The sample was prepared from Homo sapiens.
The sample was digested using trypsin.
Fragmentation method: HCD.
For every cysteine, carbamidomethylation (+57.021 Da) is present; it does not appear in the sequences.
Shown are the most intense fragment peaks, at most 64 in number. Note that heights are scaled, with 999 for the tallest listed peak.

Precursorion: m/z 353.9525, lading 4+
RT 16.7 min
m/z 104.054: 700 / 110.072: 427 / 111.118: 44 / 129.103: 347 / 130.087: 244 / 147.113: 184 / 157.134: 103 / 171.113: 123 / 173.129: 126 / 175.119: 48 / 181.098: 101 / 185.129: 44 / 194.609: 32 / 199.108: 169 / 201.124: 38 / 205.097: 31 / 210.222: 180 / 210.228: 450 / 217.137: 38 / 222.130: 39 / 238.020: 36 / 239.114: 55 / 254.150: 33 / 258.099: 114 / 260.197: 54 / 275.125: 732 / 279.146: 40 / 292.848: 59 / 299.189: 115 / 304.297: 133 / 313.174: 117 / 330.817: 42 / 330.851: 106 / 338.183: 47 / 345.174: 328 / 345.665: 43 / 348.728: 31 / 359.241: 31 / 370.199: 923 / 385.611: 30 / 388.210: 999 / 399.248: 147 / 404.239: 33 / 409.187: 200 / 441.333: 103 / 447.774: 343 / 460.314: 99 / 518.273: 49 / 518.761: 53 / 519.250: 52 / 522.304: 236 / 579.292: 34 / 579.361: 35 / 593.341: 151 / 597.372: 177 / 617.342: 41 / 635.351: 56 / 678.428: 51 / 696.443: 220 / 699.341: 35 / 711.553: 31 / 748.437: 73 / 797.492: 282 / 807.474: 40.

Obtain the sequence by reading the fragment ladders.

Precursor m/z 353.9525, charge 4+, neutral mass 1411.781 Da.

y ions in order from the C-terminus, measured from water plus a proton (19.018):
y1 147.113: +128.095 = K
y2 260.197: +113.084 = L/I
y4 460.314: +200.117 = maybe L/I + S, or T + V; order not shown
y5 597.372: +137.058 = H
y6 696.443: +99.071 = V
y7 797.492: +101.049 = T
Mass difference, last y ion to MH+: 615.30 = a gap of unknown composition

From the N-terminus, the b series, with one proton (1.007) as its origin:
b2 275.125: +274.118 = a mass that would fit H + H
b3 388.210: +113.085 = L/I
b4 519.250: +131.040 = M

Across the two ladders, b 519.250 to the complement of y 797.492: 97.05 = P

Combined: {274.118}LMPTVH{200.117}LK. These steps give only the mass of each gap. Any L could be I.

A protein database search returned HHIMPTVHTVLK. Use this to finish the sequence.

HH weighs 274.118, for the gap of 274.118.
TV weighs 200.116, for the gap of 200.117.
Total: 1411.776 Da calculated, 1411.781 Da from the precursor.

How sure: 99%
Peak annotations: imm(M) (104.054); imm(H) (110.072); y1-H2O (129.103); y1-NH3 (130.087); y1 (147.113); int PT-CO (171.113); int TV-CO (173.129); int PT-H2O (181.098); b3++ (194.609); int PT (199.108); int TV (201.124); int HT (239.114); y2 (260.197); b2 (275.125); y5++ (299.189); int TVH (338.183); y6++ (348.728); b3-H2O (370.199); b3 (388.210); y7++ (399.248); y8++ (447.774); y4 (460.314); b9-H2O++ (518.761); b4 (519.250); y5-H2O (579.361); y5 (597.372); int PTVHTV (635.351); y6-H2O (678.428); y6 (696.443); b6-H2O (699.341); y7 (797.492)